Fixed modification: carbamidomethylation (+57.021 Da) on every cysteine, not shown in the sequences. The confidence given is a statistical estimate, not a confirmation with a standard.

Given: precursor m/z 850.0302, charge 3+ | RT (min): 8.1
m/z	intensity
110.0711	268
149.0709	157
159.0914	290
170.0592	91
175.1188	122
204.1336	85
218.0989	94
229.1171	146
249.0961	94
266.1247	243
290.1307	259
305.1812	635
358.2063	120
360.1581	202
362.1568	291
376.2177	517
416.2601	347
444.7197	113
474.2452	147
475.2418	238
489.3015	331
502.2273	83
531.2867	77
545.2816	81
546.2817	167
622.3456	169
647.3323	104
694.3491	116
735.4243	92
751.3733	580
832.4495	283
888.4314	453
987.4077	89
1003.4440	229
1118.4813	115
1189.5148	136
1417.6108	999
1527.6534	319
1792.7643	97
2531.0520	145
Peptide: WMEQYQHQPMADDHGYDAVAR 0.99
PTMs: none
Monoisotopic mass: 2547.0696 Da
Precursor mass error: -0.3 ppm
Bond coverage: 10 of 20
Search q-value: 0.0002
Precursor neutral mass: 2547.069 Da
Residues the ladder does not order: W1-Q8, P9-M10, A18-A20
Peak labels: imm(H) = 110.0711, imm(W) = 159.0914, y1 = 175.1188, QH internal = 266.1247, a2 = 290.1307, y4 = 416.2601, y8^2 = 444.7197, y9^2 = 502.2273, y5 = 531.2867, y6 = 694.3491, y7 = 751.3733, y8 = 888.4314, y9 = 1003.4440, y10 = 1118.4813, y11 = 1189.5148, y13 = 1417.6108, y14-18 = 1527.6534, y16-18 = 1792.7643

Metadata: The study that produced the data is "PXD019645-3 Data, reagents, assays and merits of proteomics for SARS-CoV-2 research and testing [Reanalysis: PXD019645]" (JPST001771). The sample: material: cells. The digesting enzyme was trypsin. Data acquired on Orbitrap Fusion Lumos.